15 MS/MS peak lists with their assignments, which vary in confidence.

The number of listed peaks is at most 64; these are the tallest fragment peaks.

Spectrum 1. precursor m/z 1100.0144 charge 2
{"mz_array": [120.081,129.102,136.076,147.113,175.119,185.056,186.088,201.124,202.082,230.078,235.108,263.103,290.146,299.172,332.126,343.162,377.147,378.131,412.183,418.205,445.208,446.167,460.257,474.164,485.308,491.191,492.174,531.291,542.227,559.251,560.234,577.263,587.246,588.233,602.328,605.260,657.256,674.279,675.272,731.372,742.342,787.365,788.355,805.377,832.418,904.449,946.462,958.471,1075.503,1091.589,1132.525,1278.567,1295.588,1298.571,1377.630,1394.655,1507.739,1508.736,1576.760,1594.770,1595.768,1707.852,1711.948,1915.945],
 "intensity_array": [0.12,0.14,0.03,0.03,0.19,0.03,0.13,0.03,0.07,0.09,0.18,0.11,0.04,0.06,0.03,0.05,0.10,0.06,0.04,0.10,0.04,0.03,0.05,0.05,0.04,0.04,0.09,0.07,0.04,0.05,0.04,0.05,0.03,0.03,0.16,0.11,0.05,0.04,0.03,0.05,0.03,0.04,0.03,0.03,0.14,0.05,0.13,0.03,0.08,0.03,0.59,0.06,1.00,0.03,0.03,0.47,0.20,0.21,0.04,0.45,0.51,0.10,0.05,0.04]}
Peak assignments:
120.081: imm(F)
136.076: imm(Y)
175.119: y1+
201.124: int IS
202.082: int N[+0.9840]N-CO
230.078: int N[+0.9840]N
235.108: a2+
263.103: b2+
290.146: y2+
343.162: int N[+0.9840]NI
377.147: int FN[+0.9840]N
378.131: b3+
418.205: y3+
474.164: b4-H2O+
492.174: b4+
531.291: y4+
577.263: a5+
587.246: b5-H2O+
588.233: b5-NH3+
602.328: y5+
605.260: b5+
674.279: b6-H2O+
675.272: b6-H2O+ 13C
731.372: y6+
787.365: b7-H2O+
788.355: b7-NH3+
805.377: b7+
832.418: y7+
904.449: b8+
946.462: y8+
1075.503: y9+
1132.525: y10+
1278.567: y11-NH3+
1295.588: y11+
1377.630: y12-NH3+
1394.655: y12+
1507.739: y13+
1508.736: y13+ 13C
1576.760: y14-H2O+
1594.770: y14+
1595.768: y14+ 13C
1707.852: y15+
Proposed sequence: DFN[+0.9840]NISLVYGENTEAIQDR
Confidence: 0.75
Runners-up: DFNN[+0.9840]ISLVYGENTEAIQDR (0.20)

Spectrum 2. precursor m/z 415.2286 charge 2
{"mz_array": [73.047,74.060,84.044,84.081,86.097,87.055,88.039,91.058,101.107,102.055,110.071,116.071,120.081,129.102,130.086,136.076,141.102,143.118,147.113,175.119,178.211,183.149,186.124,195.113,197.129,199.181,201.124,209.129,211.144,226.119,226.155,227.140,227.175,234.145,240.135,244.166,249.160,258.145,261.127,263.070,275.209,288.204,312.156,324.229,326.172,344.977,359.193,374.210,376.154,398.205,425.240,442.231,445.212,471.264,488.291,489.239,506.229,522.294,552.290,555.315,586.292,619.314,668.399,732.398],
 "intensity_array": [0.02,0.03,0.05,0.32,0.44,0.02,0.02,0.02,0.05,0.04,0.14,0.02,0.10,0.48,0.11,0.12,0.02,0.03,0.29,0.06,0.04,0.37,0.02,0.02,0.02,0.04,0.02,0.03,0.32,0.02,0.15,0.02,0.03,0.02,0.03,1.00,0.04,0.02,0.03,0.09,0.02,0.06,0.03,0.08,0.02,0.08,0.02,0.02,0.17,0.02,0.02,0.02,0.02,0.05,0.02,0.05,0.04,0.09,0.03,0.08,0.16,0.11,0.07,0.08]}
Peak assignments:
84.081: imm(K-NH3)
86.097: imm(L/I)
88.039: imm(D)
101.107: imm(K)
129.102: y1-H2O+
130.086: y1-NH3+
147.113: y1+
183.149: a2+
199.181: int LI-CO
211.144: b2+
226.155: y2-H2O+
227.140: y2-NH3+
227.175: int LI
244.166: y2+
261.127: int IM[+15.9949]
263.070: int M[+15.9949]D
324.229: b3+
359.193: y3+
374.210: int LIM[+15.9949]
376.154: int IM[+15.9949]D
442.231: y4-CH4SO+
471.264: b4+
489.239: int LIM[+15.9949]D
506.229: y4+
522.294: b5-CH4SO+
555.315: y5-CH4SO+
586.292: b5+
619.314: y5+
668.399: y6-CH4SO+
732.398: y6+
Proposed sequence: PLIM[+15.9949]DPK
Confidence: 0.99
Runners-up: n/a
Error: +1.3 ppm | Share of listed intensity explained: 79%

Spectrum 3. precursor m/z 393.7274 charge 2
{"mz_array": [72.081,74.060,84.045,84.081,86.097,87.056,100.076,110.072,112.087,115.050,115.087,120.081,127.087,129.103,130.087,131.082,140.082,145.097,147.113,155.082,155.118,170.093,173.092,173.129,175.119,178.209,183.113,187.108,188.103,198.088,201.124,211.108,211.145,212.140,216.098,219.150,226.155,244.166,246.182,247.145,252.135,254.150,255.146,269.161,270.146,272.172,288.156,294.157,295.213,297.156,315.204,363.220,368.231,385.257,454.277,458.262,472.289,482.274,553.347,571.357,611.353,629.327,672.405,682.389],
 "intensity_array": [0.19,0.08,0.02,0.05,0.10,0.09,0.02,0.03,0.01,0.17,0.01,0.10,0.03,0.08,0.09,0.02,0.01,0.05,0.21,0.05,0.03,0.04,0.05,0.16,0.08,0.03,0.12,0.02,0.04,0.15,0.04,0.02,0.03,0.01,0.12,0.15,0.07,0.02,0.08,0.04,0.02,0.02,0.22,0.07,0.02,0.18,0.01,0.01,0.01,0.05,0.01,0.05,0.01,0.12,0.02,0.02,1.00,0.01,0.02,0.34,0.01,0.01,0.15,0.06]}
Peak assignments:
72.081: imm(V)
74.060: imm(T)
86.097: imm(L/I)
112.087: imm(R-NH3)
173.129: int TV-CO
175.119: y1+
183.113: int TV-H2O
187.108: a2+
201.124: int TV
211.145: int LP
255.146: y2-NH3+
270.146: int TVS-H2O
272.172: y2+
288.156: int TVS
368.231: y3-NH3+
385.257: y3+
454.277: y4-H2O+
472.289: y4+
553.347: y5-H2O+
571.357: y5+
672.405: y6+
Proposed sequence: [+42.0106]-ATVSLPR as its M+1 isotope
Confidence: 0.90
Runners-up: n/a
Share of listed intensity explained: 56%

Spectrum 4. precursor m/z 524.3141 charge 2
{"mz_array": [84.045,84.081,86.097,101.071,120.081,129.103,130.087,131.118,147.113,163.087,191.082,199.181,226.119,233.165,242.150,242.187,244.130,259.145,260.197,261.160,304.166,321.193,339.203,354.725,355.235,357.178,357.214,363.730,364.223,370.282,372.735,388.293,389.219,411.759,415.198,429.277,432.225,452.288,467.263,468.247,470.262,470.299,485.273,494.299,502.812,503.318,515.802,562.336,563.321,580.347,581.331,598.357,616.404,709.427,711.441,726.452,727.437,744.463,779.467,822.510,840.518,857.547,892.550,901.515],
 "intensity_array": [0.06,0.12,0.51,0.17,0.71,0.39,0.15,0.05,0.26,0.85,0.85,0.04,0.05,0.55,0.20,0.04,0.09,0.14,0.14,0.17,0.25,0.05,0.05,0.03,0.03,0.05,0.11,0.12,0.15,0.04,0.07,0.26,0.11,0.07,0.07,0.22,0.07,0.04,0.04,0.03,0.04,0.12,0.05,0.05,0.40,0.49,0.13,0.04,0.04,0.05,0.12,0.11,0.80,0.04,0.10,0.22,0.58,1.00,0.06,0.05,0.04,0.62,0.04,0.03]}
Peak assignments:
84.045: imm(Q-NH3)
84.081: imm(K-NH3)
86.097: imm(L/I)
101.071: imm(Q)
120.081: imm(F)
129.103: y1-H2O+
130.087: y1-NH3+
147.113: y1+
242.150: int LQ
242.187: y2-H2O+
244.130: int DK
260.197: y2+
355.235: int LQL
357.178: int QLD
357.214: int LDK
363.730: y6-H2O++
364.223: y6-NH3++
370.282: y3-H2O+
372.735: y6++
388.293: y3+
429.277: y7++
470.262: int LQLD
470.299: int LDKL
485.273: int QLDK
503.318: y4+
616.404: y5+
726.452: y6-H2O+
727.437: y6-NH3+
744.463: y6+
840.518: y7-NH3+
857.547: y7+
Proposed sequence: [+42.0106]-FLQLDKLK as its M+1 isotope
Confidence: 0.90
Runners-up: n/a
Share of listed intensity explained: 62%

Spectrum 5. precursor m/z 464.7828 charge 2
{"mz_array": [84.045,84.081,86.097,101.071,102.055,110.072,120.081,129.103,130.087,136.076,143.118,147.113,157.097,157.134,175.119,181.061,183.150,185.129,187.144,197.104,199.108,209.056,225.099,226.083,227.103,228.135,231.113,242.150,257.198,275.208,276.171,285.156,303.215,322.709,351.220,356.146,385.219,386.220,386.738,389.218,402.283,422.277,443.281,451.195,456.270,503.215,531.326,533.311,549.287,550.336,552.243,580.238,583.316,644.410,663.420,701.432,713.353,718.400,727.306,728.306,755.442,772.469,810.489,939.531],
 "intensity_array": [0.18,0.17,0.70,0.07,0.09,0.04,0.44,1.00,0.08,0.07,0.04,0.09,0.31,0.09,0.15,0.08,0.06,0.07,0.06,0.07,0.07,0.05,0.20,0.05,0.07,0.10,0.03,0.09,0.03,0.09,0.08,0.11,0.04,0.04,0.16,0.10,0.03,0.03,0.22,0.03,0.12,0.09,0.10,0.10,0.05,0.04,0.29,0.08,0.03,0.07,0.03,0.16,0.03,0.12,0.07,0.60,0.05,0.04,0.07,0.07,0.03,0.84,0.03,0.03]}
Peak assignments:
84.045: imm(E-H2O)
84.081: imm(K-NH3)
86.097: imm(L/I)
102.055: imm(E)
175.119: y1+
242.150: int AGL
303.215: y2+
322.709: y5++
351.220: y6++
386.738: y7++
402.283: y3+
531.326: y4+
644.410: y5+
701.432: y6+
755.442: y7-NH3+
772.469: y7+
Proposed sequence: [+42.0106]-IAGLEVKR as its M+1 isotope
Confidence: 0.90
Runners-up: n/a
Share of listed intensity explained: 44%

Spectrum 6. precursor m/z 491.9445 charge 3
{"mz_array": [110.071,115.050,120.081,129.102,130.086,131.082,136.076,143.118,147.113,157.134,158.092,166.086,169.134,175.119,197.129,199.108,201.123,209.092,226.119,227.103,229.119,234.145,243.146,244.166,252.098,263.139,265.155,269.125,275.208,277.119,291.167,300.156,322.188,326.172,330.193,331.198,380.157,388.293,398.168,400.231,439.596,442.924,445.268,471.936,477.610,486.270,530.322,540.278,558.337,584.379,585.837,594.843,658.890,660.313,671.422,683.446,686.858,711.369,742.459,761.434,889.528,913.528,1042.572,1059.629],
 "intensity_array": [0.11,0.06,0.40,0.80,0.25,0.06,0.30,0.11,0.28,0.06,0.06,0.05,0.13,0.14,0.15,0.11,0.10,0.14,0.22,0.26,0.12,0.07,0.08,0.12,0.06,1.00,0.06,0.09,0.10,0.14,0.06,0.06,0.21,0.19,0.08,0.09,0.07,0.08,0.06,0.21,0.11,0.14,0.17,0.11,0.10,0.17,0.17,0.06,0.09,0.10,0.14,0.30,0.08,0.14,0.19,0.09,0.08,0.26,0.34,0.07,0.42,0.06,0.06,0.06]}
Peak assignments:
120.081: imm(F)
129.102: y1-H2O+
130.086: y1-NH3+
147.113: y1+
234.145: y2+
300.156: int EGI
331.198: y3+
439.596: y12+++
445.268: y8++
530.322: y10++
558.337: y5+
585.837: y11-H2O++
594.843: y11++
658.890: y12++
671.422: y6+
742.459: y7+
889.528: y8+
1059.629: y10+
Proposed sequence: [+42.0106]-NKEGIFALRAPSK as its M+1 isotope
Confidence: 0.70
Runners-up: [+42.0106]-N[+0.9840]KEGIFALRAPSK (0.20)

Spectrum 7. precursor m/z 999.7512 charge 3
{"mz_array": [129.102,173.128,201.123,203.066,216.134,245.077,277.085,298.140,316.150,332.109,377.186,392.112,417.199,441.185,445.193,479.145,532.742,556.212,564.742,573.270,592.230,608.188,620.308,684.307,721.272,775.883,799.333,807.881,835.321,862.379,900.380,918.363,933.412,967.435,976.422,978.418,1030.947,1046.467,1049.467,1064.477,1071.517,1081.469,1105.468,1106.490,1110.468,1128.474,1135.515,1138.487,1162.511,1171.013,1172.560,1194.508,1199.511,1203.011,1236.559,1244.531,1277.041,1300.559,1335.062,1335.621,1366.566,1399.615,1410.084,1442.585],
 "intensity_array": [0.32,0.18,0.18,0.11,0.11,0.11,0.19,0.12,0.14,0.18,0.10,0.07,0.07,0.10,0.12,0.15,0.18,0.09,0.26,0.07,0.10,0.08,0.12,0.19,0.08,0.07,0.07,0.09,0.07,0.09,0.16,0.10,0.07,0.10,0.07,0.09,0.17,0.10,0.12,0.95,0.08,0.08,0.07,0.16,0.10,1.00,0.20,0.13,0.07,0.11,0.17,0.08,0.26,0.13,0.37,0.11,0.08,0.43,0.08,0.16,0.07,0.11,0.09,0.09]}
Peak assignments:
129.102: y1-H2O+
173.128: a2+
201.123: b2+
203.066: int SD
216.134: int SK
245.077: int DE
277.085: int EM[+15.9949]
298.140: b3-H2O+
316.150: b3+
332.109: int SDE
377.186: y3-CH4SO+
392.112: int DEM[+15.9949]
417.199: a4+
441.185: y3+
445.193: b4+
479.145: int SDEM[+15.9949]
532.742: y9-CH4SO++
556.212: y4+
564.742: y9++
573.270: int PMTDK
592.230: b5+
620.308: y5-CH4SO+
684.307: y5+
721.272: b6+
775.883: y14-CH4SO++
799.333: y6+
807.881: y14++
835.321: b7+
900.380: y7+
967.435: y8-CH4SO+
978.418: y17-H2O++
1030.947: y18++
1049.467: y19-CH4SO++
1064.477: y9-CH4SO+
1081.469: y19++
1106.490: y20-CH4SO++
1110.468: y9-H2O+
1128.474: y9+
1135.515: y10-CH4SO+
1138.487: y20++
1171.013: y21-CH4SO++
1194.508: y21-NH3++
1199.511: y10+
1203.011: y21++
1236.559: y11-CH4SO+
1300.559: y11+
1335.621: y12-CH4SO+
Proposed sequence: ISDEM[+15.9949]ENTSDEDSKVTAPMTDKDM[+15.9949]M[+15.9949]K as its M+1 isotope
Confidence: 0.99
Runners-up: n/a
Share of listed intensity explained: 85%

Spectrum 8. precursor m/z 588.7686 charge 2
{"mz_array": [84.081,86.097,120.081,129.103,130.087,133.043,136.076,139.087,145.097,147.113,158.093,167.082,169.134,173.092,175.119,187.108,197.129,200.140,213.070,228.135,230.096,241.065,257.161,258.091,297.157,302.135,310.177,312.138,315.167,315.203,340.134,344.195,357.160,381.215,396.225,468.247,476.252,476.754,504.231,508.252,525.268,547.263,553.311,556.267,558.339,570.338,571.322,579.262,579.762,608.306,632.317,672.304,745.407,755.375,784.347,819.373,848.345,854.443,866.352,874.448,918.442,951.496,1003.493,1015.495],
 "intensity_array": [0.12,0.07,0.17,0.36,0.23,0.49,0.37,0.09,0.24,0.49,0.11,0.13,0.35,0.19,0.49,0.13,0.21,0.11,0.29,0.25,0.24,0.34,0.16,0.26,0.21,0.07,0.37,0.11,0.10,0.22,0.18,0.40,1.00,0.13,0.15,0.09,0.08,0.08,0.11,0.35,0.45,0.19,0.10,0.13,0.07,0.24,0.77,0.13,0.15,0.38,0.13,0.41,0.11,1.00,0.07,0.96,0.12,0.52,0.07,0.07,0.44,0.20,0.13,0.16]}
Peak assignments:
84.081: imm(K-NH3)
120.081: imm(F)
129.103: y1-H2O+
130.087: y1-NH3+
133.043: a1+
136.076: imm(Y)
147.113: y1+
169.134: int PV-CO
197.129: int PV
230.096: a2+
258.091: b2+
310.177: y2+
344.195: int PVF
357.160: b3+
381.215: y3+
468.247: y4+
476.252: y9-CH4SO++
476.754: y9-CH4SO++ 13C
504.231: b4+
508.252: y9++
525.268: y5+
556.267: parent-CH4SO++
579.262: parent-H2O++
579.762: parent-H2O++ 13C
608.306: y6-CH4SO+
672.304: y6+
755.375: y7-CH4SO+
819.373: y7+
848.345: b8-H2O+
854.443: y8-CH4SO+
866.352: b8+
918.442: y8+
951.496: y9-CH4SO+
1015.495: y9+
Proposed sequence: C[+57.0215]PVFM[+15.9949]GSAYK as its M+1 isotope
Confidence: 0.99
Runners-up: n/a
Share of listed intensity explained: 67%

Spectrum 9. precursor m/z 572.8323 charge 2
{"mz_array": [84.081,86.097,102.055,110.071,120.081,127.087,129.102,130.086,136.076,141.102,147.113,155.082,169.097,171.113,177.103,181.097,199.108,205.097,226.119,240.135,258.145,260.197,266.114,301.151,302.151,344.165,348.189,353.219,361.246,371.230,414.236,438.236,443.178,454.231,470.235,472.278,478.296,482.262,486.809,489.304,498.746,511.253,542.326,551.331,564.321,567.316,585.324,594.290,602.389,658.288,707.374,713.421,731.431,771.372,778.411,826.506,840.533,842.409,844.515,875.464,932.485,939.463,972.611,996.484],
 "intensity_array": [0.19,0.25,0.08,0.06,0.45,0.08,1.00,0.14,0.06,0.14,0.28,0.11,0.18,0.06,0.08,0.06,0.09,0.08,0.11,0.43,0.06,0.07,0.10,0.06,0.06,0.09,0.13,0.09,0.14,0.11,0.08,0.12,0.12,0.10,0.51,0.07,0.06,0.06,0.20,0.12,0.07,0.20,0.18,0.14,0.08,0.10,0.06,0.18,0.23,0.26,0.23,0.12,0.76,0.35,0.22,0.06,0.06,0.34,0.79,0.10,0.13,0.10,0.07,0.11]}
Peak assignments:
84.081: imm(K-NH3)
86.097: imm(L/I)
102.055: imm(E)
129.102: y1-H2O+
130.086: y1-NH3+
147.113: y1+
260.197: y2+
353.219: int KIE-H2O
361.246: y3+
371.230: int KIE
472.278: y4-NH3+
478.296: y8-NH3++
486.809: y8++
489.304: y4+
602.389: y5+
713.421: y6-H2O+
731.431: y6+
826.506: y7-H2O+
844.515: y7+
972.611: y8+
Proposed sequence: [+42.0106]-EKIEIQTIK as its M+1 isotope
Confidence: 0.90
Runners-up: n/a
Share of listed intensity explained: 43%

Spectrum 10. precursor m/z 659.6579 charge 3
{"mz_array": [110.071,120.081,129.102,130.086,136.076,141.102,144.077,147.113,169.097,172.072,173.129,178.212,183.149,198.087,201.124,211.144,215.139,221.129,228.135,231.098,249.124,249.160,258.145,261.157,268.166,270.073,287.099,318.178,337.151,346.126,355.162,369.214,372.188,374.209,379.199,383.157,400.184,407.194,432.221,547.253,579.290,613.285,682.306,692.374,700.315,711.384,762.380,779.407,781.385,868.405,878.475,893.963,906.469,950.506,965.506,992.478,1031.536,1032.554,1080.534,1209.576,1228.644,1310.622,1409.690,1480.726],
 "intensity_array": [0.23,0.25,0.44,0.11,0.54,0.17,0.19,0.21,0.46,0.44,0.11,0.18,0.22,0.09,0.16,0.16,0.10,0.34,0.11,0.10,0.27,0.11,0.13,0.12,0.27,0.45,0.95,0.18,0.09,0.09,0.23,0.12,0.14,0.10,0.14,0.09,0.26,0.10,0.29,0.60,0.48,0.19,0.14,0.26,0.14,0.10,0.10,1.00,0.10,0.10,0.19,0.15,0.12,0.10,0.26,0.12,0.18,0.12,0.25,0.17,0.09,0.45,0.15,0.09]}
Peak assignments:
120.081: imm(F)
129.102: y1-H2O+
130.086: y1-NH3+
147.113: y1+
261.157: y2+
268.166: int PAV
318.178: y3+
346.126: int TED
369.214: int PAVT
432.221: y4+
579.290: y5+
613.285: int PAVTED
692.374: y6+
762.380: y7-NH3+
779.407: y7+
878.475: y8+
965.506: y9+
1080.534: y10+
1209.576: y11+
1310.622: y12+
1409.690: y13+
1480.726: y14+
Proposed sequence: [+42.0106]-Q[+0.9840]DLPAVTEDSVSLFNGNK
Confidence: 0.80
Runners-up: [+42.0106]-QDLPAVTEDSVSLFNGNK as its M+1 isotope (0.10)

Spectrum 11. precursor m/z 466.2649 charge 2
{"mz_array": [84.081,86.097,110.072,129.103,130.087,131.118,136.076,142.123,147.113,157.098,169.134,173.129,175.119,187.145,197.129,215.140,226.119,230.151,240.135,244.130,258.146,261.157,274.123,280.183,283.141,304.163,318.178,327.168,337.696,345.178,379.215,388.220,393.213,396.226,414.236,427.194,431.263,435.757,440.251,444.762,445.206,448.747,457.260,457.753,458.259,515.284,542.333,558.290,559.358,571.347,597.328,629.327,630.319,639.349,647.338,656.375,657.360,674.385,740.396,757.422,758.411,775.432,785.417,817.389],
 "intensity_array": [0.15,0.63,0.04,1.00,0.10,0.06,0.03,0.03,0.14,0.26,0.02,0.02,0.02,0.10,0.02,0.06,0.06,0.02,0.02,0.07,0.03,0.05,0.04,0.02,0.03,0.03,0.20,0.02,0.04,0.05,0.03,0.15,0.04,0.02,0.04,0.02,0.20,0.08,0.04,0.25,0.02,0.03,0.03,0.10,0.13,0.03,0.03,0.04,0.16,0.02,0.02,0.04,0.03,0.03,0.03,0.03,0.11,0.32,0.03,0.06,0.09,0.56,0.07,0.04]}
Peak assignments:
84.081: imm(K-NH3)
86.097: imm(L/I)
129.103: y1-H2O+
130.087: y1-NH3+
147.113: y1+
230.151: a2+
240.135: b2-H2O+
244.130: y2-NH3+
258.146: b2+
261.157: y2+
280.183: y5++
318.178: y3+
337.696: y6++
345.178: a3+
393.213: b7++
414.236: y4-NH3+
431.263: y4+
457.260: parent-H2O++
457.753: parent-NH3++
542.333: y5-NH3+
559.358: y5+
597.328: b5-NH3+
657.360: y6-NH3+
674.385: y6+
757.422: a7+
785.417: b7+
Proposed sequence: [+42.0106]-SKN[+0.9840]KIGNK
Confidence: 0.99
Runners-up: n/a
Error: +1.9 ppm | Share of listed intensity explained: 59%

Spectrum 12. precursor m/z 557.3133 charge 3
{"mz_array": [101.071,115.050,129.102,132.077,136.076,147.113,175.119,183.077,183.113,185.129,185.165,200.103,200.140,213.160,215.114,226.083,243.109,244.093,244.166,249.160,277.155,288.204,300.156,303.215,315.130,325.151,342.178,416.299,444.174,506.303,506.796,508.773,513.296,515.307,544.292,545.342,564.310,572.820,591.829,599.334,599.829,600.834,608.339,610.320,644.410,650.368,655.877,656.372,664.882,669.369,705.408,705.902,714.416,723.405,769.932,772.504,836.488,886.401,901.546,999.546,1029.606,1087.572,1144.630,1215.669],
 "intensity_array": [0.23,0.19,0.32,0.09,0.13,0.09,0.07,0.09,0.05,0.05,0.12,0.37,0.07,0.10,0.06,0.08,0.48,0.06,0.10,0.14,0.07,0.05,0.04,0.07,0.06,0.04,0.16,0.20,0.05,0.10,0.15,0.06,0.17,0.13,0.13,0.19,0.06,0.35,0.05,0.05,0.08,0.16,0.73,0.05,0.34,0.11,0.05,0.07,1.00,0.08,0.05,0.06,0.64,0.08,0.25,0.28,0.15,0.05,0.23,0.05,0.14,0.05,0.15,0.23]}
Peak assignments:
101.071: imm(Q)
129.102: y1-H2O+
147.113: y1+
185.129: int LA
185.165: int VL-CO
200.140: y3-NH3++
213.160: int VL
244.093: int DQ
300.156: int LAD
303.215: y2+
315.130: int ADQ
416.299: y3+
444.174: int ADQE
506.303: y8-H2O++
506.796: y8-NH3++
515.307: y8++
545.342: y4+
564.310: y9-NH3++
572.820: y9++
599.334: y10-H2O++
599.829: y10-NH3++
608.339: y10++
644.410: y5+
655.877: y11-H2O++
656.372: y11-NH3++
664.882: y11++
705.408: y12-H2O++
705.902: y12-NH3++
714.416: y12++
769.932: y13-H2O++
772.504: y6+
901.546: y7+
1029.606: y8+
1144.630: y9+
1215.669: y10+
Proposed sequence: [+42.0106]-AQ[+0.9840]VLADQEKVEIRK
Confidence: 0.80
Runners-up: [+42.0106]-AQVLADQEKVEIRK as its M+1 isotope (0.10)

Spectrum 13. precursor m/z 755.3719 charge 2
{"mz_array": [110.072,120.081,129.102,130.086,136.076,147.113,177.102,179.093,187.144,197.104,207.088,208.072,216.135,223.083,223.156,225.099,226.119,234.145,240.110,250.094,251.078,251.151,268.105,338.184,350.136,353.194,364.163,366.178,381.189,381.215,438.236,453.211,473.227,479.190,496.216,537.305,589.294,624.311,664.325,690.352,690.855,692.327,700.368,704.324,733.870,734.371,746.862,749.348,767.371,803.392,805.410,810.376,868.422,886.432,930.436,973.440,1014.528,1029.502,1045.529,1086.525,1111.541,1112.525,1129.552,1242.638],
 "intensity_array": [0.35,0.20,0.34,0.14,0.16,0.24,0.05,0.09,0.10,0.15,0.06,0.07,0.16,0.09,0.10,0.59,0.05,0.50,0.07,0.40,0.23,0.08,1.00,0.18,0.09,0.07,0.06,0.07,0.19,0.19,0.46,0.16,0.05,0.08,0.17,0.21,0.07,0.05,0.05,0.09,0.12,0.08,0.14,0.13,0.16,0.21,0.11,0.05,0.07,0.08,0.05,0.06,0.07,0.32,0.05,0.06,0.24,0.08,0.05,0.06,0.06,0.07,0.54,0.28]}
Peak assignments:
110.072: imm(H)
120.081: imm(F)
129.102: y1-H2O+
130.086: y1-NH3+
136.076: imm(Y)
147.113: y1+
216.135: y2-H2O+
223.156: int HI-CO
234.145: y2+
251.151: int HI
350.136: int GEY
366.178: int HID
381.215: y3+
438.236: y4+
537.305: y5+
690.352: y12++
690.855: y12++ 13C
700.368: y6+
868.422: y8-H2O+
886.432: y8+
1014.528: y9+
1112.525: y10-NH3+
1129.552: y10+
1242.638: y11+
Proposed sequence: [+42.0106]-SHIDKGEYVGFSK as its M+1 isotope
Confidence: 0.99
Runners-up: n/a
Share of listed intensity explained: 49%

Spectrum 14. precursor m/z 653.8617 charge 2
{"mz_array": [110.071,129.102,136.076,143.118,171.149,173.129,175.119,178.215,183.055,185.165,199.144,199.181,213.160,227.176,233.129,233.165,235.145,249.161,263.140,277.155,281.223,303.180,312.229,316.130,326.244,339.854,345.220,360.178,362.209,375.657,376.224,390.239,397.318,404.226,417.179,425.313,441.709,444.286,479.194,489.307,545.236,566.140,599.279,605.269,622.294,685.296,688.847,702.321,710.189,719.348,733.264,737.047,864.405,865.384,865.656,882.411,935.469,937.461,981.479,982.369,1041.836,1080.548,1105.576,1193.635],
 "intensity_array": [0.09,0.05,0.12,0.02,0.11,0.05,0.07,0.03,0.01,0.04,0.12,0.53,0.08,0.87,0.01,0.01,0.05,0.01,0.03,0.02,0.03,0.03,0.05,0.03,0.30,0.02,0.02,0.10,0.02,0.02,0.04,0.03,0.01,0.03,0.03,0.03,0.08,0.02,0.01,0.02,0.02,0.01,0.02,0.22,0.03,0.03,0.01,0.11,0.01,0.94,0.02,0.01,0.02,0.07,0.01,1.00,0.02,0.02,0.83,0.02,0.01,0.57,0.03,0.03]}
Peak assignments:
129.102: y1-H2O+
136.076: imm(Y)
171.149: int VV-CO
199.144: int VV
199.181: a2+
227.176: b2+
235.145: int YV-CO
263.140: int YV
277.155: y2-NH3+
360.178: y5++
362.209: int YVV
376.224: int LYV
390.239: b3+
489.307: b4+
702.321: y5-NH3+
719.348: y5+
1080.548: y8+
1193.635: y9+
Proposed sequence: LLYVVFN[+0.9840]YFK
Confidence: 0.98
Runners-up: n/a
Error: +6.1 ppm | Share of listed intensity explained: 51%

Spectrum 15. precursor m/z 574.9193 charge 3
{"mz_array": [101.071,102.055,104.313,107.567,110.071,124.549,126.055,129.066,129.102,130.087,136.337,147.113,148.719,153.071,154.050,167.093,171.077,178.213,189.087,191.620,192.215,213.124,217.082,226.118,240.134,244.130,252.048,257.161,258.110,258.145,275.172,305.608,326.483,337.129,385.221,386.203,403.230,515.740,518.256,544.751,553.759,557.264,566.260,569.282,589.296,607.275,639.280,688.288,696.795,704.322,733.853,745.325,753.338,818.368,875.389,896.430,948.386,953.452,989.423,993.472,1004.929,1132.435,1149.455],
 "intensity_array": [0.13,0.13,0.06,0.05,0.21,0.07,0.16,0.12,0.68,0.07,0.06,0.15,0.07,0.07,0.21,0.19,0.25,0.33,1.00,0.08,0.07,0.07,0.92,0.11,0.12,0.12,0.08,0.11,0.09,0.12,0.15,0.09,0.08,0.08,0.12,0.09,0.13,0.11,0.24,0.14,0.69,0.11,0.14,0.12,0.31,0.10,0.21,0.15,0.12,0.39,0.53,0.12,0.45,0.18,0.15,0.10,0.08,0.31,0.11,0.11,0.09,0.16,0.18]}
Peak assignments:
101.071: imm(Q)
102.055: imm(E)
129.102: y1-H2O+
130.087: y1-NH3+
147.113: y1+
189.087: a2+
217.082: b2+
244.130: int DK
257.161: y2-H2O+
258.145: y2-NH3+
275.172: y2+
385.221: y3-H2O+
386.203: y3-NH3+
403.230: y3+
518.256: y4+
589.296: y5+
639.280: y11++
688.288: y12-NH3++
696.795: y12++
704.322: y6+
753.338: y13++
818.368: y7+
875.389: y8+
989.423: y9+
1132.435: y10-NH3+
1149.455: y10+
Proposed sequence: SELDKC[+57.0215]NGNDADQQK as its M+1 isotope
Confidence: 0.99
Runners-up: n/a
Share of listed intensity explained: 54%

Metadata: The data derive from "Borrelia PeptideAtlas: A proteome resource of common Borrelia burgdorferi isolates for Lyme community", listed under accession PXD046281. The sample under study is from Borreliella burgdorferi. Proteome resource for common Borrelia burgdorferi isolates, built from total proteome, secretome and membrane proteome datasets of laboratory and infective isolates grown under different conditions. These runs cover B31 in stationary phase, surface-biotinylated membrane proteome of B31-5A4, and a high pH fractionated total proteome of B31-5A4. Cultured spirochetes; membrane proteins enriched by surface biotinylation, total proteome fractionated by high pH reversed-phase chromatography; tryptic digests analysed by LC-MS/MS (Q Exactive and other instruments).